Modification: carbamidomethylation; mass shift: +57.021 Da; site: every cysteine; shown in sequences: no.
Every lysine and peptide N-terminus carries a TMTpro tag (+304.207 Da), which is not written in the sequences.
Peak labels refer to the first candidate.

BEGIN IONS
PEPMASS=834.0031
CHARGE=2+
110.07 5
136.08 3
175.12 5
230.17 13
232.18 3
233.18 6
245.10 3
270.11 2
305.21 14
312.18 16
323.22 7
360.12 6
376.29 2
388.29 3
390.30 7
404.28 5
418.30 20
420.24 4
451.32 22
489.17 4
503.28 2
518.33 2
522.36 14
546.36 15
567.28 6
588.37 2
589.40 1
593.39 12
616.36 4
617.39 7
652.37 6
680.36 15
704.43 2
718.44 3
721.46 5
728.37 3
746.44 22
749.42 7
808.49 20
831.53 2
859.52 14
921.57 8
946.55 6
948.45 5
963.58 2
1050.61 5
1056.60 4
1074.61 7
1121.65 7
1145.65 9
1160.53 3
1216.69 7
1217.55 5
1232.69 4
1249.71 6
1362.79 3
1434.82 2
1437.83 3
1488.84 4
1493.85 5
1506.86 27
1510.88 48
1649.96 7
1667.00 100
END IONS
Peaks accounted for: 451.32: y1, 522.36: y2, 593.39: y3, 721.46: y4, 808.49: y5, 921.57: y6, 1050.61: y7, 1121.65: y8, 1249.71: y9, 418.30: b1, 546.36: b2, 617.39: b3, 746.44: b4, 859.52: b5, 946.55: b6, 1074.61: b7, 1145.65: b8, 1216.69: b9, 704.43: y4-NH3, 1232.69: y9-NH3, 1056.60: b7-H2O, 390.30: a1, 589.40: a3, 718.44: a4, 831.53: a5, 1667.00: p, 305.21: intact tag
What it could be:
#1 LQAEISQAAK 0.99
Molecular formula: C61[13C]14H129N15[15N]4O22; Calculated monoisotopic mass: 1665.9911 Da; Bond coverage: 9 of 9; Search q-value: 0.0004; Taxon: Python bivittatus; Order not shown by the fragments: none

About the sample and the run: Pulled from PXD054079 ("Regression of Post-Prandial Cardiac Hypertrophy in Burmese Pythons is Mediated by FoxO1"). Biological source: Python bivittatus. Conditions of this sample: material: heart ventricle tissue; mixed: pooled feeding timepoints (TMT multiplex). The enzyme used for digestion was trypsin. Source instrument: Q Exactive HF-X. Multiply charged fragments may be listed at their singly charged m/z, since the data were charge-deconvoluted.